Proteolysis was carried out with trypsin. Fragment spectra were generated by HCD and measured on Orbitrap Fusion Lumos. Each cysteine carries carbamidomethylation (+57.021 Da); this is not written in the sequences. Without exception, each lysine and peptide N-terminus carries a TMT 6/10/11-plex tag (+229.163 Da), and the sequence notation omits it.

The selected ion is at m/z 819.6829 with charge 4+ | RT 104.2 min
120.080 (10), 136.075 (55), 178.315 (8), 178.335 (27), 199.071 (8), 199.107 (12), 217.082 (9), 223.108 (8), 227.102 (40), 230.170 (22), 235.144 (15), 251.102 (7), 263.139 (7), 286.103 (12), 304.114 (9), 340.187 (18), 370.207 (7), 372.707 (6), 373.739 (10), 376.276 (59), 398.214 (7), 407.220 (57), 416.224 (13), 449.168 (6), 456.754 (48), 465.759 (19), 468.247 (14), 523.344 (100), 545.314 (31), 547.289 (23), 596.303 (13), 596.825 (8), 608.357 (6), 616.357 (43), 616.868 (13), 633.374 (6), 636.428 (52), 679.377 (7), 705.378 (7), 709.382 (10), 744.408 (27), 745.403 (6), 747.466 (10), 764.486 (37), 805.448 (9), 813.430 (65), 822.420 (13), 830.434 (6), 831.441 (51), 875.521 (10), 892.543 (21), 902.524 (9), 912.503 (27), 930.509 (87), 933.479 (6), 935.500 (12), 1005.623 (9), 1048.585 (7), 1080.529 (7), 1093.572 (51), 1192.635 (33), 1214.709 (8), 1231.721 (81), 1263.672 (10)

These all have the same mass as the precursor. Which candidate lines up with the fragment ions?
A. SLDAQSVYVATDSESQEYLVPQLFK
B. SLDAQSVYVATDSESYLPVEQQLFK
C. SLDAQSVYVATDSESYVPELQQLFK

C.

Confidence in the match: near certain
Annotation: y1 at 376.276, y2 at 523.344, y3 at 636.428, y4 at 764.486, y5 at 892.543, y6 at 1005.623, y8 at 1231.721, b3 at 545.314, b4 at 616.357, b5 at 744.408, b6 at 831.441, b7 at 930.509, b8 at 1093.572, b9 at 1192.635, b10 at 1263.672, y4-NH3 at 747.466, y5-NH3 at 875.521, y8-NH3 at 1214.709, b6-H2O at 813.430, b7-H2O at 912.503, internal-TD-H2O at 199.071, internal-PE-CO at 199.107, internal-TD at 217.082, internal-SY-CO at 223.108, internal-PE at 227.102, internal-VY-CO at 235.144, internal-SY at 251.102, internal-VY at 263.139, internal-TDS-H2O at 286.103, internal-TDS at 304.114, internal-PEL at 340.187, internal-LQQ at 370.207, internal-PELQ at 468.247, internal-PELQQ at 596.303, internal-PELQQL at 709.382, immonium F at 120.080, immonium Y at 136.075, whole tag at 230.170